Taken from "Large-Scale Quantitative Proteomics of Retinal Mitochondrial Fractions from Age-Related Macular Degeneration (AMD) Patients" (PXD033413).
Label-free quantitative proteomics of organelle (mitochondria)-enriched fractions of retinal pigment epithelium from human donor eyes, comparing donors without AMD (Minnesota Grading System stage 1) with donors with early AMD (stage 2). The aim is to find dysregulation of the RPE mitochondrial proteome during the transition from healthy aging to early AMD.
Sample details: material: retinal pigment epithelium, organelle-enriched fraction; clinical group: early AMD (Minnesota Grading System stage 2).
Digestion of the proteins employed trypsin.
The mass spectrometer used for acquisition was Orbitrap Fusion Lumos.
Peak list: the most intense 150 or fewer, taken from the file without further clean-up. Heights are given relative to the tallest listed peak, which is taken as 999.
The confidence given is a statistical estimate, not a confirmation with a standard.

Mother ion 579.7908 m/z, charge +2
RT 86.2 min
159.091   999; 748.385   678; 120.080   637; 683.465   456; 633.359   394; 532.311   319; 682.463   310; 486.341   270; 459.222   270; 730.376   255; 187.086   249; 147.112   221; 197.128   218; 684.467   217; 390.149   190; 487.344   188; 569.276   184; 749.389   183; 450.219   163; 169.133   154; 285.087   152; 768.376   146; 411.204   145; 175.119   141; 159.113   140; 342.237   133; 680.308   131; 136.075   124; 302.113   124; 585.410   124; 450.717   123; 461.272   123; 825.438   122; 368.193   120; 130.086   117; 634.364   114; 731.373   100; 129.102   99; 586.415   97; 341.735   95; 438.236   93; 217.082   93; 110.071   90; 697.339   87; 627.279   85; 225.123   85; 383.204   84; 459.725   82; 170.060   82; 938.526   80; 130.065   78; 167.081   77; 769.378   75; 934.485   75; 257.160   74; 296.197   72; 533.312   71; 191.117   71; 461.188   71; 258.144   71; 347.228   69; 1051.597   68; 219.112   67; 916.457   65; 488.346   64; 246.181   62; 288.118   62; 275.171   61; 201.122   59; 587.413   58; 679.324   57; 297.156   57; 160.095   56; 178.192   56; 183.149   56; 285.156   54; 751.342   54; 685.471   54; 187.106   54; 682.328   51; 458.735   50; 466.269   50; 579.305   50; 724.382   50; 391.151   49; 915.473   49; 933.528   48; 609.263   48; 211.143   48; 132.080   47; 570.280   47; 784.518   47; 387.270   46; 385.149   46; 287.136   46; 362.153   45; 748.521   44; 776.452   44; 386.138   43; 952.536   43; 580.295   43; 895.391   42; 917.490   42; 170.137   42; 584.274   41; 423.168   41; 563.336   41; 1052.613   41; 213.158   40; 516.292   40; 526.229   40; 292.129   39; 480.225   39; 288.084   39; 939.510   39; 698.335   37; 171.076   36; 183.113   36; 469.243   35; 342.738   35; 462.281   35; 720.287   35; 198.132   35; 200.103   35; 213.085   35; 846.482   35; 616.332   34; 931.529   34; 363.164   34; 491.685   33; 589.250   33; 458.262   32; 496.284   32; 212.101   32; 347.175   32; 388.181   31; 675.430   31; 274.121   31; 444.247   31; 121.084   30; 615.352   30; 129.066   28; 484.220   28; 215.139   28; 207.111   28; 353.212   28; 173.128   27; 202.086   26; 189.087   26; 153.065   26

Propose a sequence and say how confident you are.
[Gln->pyro-Glu]-QLWDTANTVK [confident]

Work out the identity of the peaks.
129.10 [y1-H2O] | 130.09 [y1-NH3] | 147.11 [y1] | 159.09 [imm(W)] | 160.10 [imm(W) isotope] | 197.13 [a2] | 198.13 [a2 isotope] | 207.11 [b2-H2O] | 225.12 [b2] | 246.18 [y2] | 258.14 [y5-NH3^2+] | 287.14 [int TAN] | 288.12 [int DTA] | 347.23 [y3] | 383.20 [a3] | 388.18 [int TANT] | 411.20 [b3] | 444.25 [y4-NH3] | 458.74 [y8-H2O^2+] | 459.22 [y8-NH3^2+] | 459.73 [y8-NH3^2+ isotope] | 461.27 [y4] | 526.23 [b4] | 532.31 [y5] | 533.31 [y5 isotope] | 609.26 [b5-H2O] | 615.35 [y6-H2O] | 616.33 [y6-NH3] | 627.28 [b5] | 633.36 [y6] | 634.36 [y6 isotope] | 680.31 [b6-H2O] | 730.38 [y7-H2O] | 731.37 [y7-H2O isotope] | 748.39 [y7] | 749.39 [y7 isotope] | 895.39 [b8-H2O] | 916.46 [y8-H2O]
Probable co-eluting peptide: LPLHTLTSSTPVVLVR, 3+, precursor 578.35. Ions: 175.12 [y1] | 211.14 [b2] | 387.27 [y3] | 486.34 [y4] | 585.41 [y5] | 682.46 [y6]